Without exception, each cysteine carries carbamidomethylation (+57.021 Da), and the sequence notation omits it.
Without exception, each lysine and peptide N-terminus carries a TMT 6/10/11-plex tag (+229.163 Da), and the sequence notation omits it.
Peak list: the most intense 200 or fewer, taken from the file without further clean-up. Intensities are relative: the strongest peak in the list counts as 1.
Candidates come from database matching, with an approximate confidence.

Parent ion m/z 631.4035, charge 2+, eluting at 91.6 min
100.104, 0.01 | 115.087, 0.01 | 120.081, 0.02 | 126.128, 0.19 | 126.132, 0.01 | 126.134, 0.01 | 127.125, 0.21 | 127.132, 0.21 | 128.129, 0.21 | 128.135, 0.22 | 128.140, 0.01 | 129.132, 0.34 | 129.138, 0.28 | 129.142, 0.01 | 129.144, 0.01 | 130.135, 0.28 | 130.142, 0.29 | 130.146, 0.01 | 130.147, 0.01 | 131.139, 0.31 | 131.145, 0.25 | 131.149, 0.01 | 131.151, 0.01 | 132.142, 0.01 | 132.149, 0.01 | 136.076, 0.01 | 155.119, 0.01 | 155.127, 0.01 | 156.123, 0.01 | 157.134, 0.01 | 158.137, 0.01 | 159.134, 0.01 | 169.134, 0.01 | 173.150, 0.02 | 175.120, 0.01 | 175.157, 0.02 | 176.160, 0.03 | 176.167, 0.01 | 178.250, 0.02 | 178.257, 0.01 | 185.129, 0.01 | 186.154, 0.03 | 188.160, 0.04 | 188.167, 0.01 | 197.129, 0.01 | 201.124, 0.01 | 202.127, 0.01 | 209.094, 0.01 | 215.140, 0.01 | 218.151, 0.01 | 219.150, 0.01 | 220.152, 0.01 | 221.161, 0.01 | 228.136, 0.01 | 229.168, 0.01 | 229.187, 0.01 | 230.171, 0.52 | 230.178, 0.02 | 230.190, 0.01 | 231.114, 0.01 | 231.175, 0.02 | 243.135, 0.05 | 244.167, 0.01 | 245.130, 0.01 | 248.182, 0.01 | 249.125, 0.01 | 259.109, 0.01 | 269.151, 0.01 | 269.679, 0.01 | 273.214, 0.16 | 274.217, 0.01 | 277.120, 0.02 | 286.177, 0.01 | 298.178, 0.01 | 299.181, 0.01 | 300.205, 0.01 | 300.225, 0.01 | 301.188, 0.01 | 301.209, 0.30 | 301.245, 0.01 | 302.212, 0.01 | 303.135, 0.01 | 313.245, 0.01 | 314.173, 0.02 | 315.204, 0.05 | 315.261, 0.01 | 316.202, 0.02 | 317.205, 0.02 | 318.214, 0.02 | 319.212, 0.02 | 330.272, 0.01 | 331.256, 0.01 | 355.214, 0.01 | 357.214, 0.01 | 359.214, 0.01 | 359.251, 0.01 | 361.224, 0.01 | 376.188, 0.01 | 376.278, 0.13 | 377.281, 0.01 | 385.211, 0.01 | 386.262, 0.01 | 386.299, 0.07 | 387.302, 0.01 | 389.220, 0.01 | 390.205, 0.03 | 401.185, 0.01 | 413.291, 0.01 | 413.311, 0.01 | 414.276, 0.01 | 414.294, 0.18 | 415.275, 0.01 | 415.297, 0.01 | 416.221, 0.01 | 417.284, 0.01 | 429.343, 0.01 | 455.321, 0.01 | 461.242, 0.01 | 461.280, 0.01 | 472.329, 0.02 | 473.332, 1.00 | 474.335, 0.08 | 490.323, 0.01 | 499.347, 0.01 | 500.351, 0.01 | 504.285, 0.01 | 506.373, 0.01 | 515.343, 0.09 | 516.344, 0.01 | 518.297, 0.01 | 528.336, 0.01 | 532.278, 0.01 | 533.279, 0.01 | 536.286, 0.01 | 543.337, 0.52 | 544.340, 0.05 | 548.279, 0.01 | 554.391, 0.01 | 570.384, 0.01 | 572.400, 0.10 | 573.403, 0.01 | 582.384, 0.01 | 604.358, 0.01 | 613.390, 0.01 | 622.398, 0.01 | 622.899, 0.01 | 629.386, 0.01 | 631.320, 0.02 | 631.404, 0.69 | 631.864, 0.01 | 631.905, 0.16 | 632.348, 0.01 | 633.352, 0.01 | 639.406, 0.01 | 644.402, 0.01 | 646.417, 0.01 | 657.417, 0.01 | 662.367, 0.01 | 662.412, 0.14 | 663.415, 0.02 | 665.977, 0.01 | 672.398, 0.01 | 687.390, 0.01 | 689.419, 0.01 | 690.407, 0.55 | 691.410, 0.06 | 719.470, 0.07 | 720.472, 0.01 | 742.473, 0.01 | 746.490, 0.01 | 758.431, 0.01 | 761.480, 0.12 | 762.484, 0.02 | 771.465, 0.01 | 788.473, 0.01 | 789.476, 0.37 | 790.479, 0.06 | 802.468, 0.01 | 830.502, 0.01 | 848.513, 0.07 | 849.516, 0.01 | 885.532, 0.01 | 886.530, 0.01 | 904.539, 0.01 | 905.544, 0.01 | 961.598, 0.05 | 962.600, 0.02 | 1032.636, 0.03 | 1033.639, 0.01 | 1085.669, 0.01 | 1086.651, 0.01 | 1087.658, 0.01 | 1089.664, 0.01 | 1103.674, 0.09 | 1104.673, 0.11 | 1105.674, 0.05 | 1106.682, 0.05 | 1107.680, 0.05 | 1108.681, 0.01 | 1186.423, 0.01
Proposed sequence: ALEFVPK [0.99]
Molecular formula: C55[13C]8H102N10[15N]2O14
Error: +6.1 ppm
Matched intensity: 87%
Cleavages seen: 6 of 6
Protein: Ferredoxin (Dhaf_3403, B8FPI9)
Position in protein: 290-296
Taxon: Desulfitobacterium hafniense
Order not fixed by the main ion series: none
What each peak is: immonium F (120.08), tag reporter (126.13), tag reporter (126.13), tag reporter (126.13), tag reporter (127.13), tag reporter (127.13), tag reporter (128.13), tag reporter (128.14), tag reporter (128.14), tag reporter (129.13), tag reporter (129.14), tag reporter (129.14), tag reporter (129.14), tag reporter (130.14), tag reporter (130.14), tag reporter (130.15), tag reporter (130.15), tag reporter (131.14), tag reporter (131.15), tag reporter (131.15), tag reporter (131.15), int(VP-CO) (169.13), int(VP) (197.13), int(LE-CO) (215.14), intact tag (230.17), int(LE) (243.14), int(EF-CO) (249.13), int(EF-H2O) (259.11), a1 (273.21), a1 13C (274.22), int(EF) (277.12), b1 (301.21), b1 13C (302.21), y1-NH3 (359.25), int(EFV) (376.19), y1 (376.28), y1 13C (377.28), a2 (386.30), a2 13C (387.30), int(LEF) (390.21), b2 (414.29), b2 13C (415.30), y2-H2O (455.32), y2 (473.33), y2 13C (474.34), a3 (515.34), a3 13C (516.34), b3 (543.34), b3 13C (544.34), y3-H2O (554.39), y3 (572.40), y3 13C (573.40), prec-H2O++ (622.40), prec-H2O++ 13C (622.90), prec++ (631.40), prec++ 13C (631.91), a4 (662.41), a4 13C (663.42), b4-H2O (672.40), b4 (690.41), b4 13C (691.41), y4 (719.47), y4 13C (720.47), a5 (761.48), a5 13C (762.48), b5-H2O (771.47), b5 (789.48), b5 13C (790.48), y5-H2O (830.50), y5 (848.51), y5 13C (849.52), b6 (886.53), y6 (961.60), y6 13C (962.60)

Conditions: The sample derives from Desulfitobacterium hafniense DCB-2. Recorded for this sample: strain: DCB-2; material: cells; extract: OFF-Gel peptide fraction; fraction: 07. Enzyme used for proteolysis: trypsin. Instrument: Orbitrap Fusion Lumos; fragmentation: HCD.